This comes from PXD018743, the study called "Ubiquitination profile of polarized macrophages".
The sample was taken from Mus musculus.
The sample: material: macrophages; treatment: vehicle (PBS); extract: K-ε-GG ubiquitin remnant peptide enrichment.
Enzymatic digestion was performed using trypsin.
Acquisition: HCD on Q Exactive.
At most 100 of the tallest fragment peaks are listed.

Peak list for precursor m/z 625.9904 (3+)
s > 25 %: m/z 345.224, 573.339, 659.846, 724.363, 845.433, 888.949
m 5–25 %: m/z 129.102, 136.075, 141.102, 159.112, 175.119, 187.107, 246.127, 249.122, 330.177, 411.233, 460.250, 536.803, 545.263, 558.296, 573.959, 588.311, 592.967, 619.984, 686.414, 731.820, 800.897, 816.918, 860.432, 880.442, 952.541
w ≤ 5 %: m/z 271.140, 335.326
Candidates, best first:
1) VSK[+114.0429]EMDRETLIDVAR [99%]
Mods: a diglycine remnant of ubiquitin on K3; Formula: C77H134N24O28S; Calculated mass: 1874.9520 Da; Mass error: -1.4 ppm; Bond coverage: 10 of 14; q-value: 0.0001; Taxon: Mus musculus; Precursor neutral mass: 1874.949 Da
Peaks accounted for: y14++ at 888.949, y12++ at 724.363, y13++ at 845.433, y11++ at 659.846, y3+ at 345.224, y5+ at 573.339, y4+ at 460.250, a2+ at 159.112, y6+ at 686.414, y1+ at 175.119, y14+++ at 592.967, b2+ at 187.107, precursor-H2O+++ at 619.984, b3-H2O+ at 411.233, y9++ at 536.803, int. SK[+114.0429] at 330.177, y14-NH3++ at 880.442